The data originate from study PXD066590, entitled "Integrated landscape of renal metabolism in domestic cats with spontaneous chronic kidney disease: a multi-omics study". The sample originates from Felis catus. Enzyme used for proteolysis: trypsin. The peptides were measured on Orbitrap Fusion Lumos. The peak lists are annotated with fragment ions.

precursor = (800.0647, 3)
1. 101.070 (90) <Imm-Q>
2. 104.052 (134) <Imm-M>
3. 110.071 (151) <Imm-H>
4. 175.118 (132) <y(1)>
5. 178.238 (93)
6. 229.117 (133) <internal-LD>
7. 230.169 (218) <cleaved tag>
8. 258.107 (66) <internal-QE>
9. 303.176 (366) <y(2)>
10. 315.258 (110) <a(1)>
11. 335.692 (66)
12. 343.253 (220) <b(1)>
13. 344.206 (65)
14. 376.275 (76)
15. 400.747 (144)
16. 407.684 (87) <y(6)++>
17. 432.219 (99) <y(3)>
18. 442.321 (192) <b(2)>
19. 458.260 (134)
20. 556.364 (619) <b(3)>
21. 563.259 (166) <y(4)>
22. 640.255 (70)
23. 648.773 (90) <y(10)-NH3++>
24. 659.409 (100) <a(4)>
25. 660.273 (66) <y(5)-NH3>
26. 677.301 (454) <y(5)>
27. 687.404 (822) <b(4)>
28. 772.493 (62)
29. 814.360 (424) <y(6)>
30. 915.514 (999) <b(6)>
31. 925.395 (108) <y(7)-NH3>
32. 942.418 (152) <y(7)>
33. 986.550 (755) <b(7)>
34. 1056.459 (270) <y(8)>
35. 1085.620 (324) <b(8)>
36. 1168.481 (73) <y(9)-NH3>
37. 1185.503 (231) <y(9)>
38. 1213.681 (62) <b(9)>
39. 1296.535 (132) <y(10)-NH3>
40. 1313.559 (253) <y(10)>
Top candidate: [+229.1629]-LVNMLDAVQENQHNMEQR (very high, 99%)
Modifications: a TMT 6/10/11-plex tag on the N-terminus
Mass error: -0.4 ppm
Intensity explained: 92%
From protein: Caveolae associated protein 2 (CAVIN2, A0ABI7XUL2)
Location: 65-82
Protein's organism: Felis catus
Measured neutral mass: 2397.172 Da
Residues whose order the peaks leave open: L5-D6